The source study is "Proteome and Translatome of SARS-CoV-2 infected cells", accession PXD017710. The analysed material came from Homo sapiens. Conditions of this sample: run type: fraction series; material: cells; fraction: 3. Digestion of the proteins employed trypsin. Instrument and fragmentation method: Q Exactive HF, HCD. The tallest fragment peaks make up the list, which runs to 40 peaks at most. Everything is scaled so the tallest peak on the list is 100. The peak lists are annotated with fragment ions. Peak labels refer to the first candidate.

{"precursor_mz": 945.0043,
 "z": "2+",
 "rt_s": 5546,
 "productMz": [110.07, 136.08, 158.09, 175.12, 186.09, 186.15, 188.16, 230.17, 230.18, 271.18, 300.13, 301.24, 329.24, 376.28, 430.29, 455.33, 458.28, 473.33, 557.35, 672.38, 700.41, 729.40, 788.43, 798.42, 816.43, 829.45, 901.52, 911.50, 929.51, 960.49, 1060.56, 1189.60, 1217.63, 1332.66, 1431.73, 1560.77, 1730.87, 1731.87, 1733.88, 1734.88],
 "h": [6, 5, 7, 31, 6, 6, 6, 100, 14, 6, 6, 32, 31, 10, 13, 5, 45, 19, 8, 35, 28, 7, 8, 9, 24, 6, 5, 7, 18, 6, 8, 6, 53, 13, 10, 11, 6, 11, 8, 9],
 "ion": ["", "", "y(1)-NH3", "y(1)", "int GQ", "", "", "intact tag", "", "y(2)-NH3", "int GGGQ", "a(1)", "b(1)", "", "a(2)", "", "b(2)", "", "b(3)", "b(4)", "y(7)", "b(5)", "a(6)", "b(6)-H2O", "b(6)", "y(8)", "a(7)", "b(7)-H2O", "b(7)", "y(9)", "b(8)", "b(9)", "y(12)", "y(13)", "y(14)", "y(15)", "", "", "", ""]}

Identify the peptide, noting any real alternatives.
[TMT6plex]-VEVDGSIMEGGGQILR 99%

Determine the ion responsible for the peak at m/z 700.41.
It is y(7) at m/z 700.41: the last 7 residues (GGGQILR), charge 1+.